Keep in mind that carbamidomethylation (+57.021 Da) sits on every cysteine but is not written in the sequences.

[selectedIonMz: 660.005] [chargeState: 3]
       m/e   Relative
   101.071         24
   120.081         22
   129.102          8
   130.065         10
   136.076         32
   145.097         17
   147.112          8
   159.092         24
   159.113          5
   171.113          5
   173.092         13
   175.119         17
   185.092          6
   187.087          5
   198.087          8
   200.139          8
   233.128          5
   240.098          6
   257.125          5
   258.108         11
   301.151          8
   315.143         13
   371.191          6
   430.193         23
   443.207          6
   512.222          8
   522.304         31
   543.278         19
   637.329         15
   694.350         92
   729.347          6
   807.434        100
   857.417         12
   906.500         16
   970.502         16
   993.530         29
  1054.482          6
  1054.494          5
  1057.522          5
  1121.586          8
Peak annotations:
mz,ion
807.434,y7+
694.350,y6+
136.076,imm Y
522.304,y4+
993.530,y9+
101.071,imm Q
159.092,imm W
430.193,b4+
543.278,b5+
145.097,a2+
175.119,y1+
906.500,y8+
637.329,y5+
173.092,b2+
315.143,int WQ
857.417,b7+
258.108,int QE
301.151,b3+
1121.586,y10+
729.347,b6+
371.191,int QEI
240.098,int QE-H2O
1054.494,b9-H2O+
257.125,int QQ
171.113,int IG
Ranked matches:
* TAQEIWQQSVIGDYLAR (99%)
Modifications: none | Molecular formula: C88H136N24O28 | Calculated monoisotopic mass: 1976.9956 Da | Matched intensity: 81% | Source protein: Nucleolar transcription factor 1 isoform X1 (ubtf, A0AC58IGH3) | Protein's organism: Danio rerio | Observed mass: 1976.993 Da | Residues the ladder does not order: T1-A2, Y14-A16

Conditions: The sample was taken from Danio rerio. Sample conditions: material: larval heads. The proteins underwent trypsin digestion. Instrument | Q Exactive. Where isotope peaks gave a fragment's charge, it was converted to its singly charged m/z.